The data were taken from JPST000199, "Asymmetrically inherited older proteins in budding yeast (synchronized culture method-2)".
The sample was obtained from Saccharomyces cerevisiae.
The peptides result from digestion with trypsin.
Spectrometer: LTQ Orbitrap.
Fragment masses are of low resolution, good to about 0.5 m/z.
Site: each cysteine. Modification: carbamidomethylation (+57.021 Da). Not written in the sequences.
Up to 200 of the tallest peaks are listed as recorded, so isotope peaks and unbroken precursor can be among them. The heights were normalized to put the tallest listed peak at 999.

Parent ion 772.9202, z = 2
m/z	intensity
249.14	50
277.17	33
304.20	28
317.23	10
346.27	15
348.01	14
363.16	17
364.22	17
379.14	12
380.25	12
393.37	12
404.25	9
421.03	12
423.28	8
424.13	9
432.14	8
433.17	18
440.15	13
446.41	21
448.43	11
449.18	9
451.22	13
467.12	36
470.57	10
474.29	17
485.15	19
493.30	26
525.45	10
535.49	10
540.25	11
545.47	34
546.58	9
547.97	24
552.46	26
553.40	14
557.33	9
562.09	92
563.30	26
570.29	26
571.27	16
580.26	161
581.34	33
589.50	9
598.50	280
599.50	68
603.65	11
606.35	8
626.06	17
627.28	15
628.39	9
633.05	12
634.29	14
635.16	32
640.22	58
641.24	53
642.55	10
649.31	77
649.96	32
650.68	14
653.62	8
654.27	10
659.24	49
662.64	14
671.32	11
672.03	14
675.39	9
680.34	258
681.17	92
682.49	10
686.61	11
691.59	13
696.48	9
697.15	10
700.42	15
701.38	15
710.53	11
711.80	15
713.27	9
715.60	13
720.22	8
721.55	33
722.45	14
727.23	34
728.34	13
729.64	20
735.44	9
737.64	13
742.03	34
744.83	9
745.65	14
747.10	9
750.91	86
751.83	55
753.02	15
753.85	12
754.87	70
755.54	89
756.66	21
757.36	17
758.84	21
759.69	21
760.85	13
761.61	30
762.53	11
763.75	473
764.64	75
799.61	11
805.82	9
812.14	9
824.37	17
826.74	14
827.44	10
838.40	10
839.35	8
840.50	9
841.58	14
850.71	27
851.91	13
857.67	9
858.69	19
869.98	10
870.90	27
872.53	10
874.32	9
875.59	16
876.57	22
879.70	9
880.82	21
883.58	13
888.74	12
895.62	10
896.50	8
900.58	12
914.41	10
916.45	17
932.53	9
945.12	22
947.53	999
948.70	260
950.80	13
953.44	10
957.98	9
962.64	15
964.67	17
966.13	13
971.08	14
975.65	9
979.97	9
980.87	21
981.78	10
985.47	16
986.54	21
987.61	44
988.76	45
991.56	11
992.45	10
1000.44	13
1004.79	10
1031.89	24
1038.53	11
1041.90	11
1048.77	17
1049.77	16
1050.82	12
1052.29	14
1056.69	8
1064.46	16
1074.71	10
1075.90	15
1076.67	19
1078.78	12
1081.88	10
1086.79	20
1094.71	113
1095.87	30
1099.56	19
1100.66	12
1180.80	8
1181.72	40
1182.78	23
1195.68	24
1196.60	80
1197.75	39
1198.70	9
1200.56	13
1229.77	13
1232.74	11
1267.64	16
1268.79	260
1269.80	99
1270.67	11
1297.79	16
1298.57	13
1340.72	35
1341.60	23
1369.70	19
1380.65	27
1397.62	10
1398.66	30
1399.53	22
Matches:
1. YISSFPEGLVEAVK[Label:13C(6)] (0.80)
Neutral mass: 1543.826 Da
Peak assignments: 721.55 -> y7 | 850.71 -> y8 | 947.53 -> y9 | 1094.71 -> y10 | 547.97 -> y10²⁺ | 1181.72 -> y11 | 1268.79 -> y12 | 277.17 -> b2 | 598.50 -> b5 | 580.26 -> b5-H2O | 249.14 -> a2 | 570.29 -> a5 | 763.75 -> precursor-H2O²⁺ | 581.34 -> b5-H2O 13C | 599.50 -> b5 13C | 722.45 -> y7 13C | 948.70 -> y9 13C | 1095.87 -> y10 13C | 1182.78 -> y11 13C | 1269.80 -> y12 13C